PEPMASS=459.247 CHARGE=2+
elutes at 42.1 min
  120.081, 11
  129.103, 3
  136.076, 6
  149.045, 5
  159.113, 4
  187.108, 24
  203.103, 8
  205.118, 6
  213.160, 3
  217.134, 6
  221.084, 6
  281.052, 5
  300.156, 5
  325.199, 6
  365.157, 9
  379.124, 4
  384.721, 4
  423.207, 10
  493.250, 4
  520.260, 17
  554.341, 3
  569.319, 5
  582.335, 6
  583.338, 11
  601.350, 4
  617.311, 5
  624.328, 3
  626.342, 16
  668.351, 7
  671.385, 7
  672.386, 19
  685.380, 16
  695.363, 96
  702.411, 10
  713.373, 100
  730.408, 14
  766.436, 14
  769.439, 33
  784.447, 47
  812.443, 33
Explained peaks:
  205.118 y2 +VS
  325.199 b3 +APR
  569.319 b5 +PF
  626.342 b6 +G
  713.373 b7 +S
  812.443 b8 +V
  187.108 y2-H2O
  695.363 b7-H2O
  685.380 a7
  784.447 a8
  120.081 immonium F
Best hit: APRPFGSVS (99%)
PTMs: none | Formula: C41H64N12O12 | Matched intensity: 61% | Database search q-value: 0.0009 | Taxon: Homo sapiens | Measured neutral mass: 916.479 Da | Order taken from the database: A1-R3, P4-F5

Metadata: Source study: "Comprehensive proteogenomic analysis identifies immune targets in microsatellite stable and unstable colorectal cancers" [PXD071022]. Sampled organism(s): Homo sapiens. Proteolytic digestion was not part of the sample preparation. Run on Orbitrap Ascend.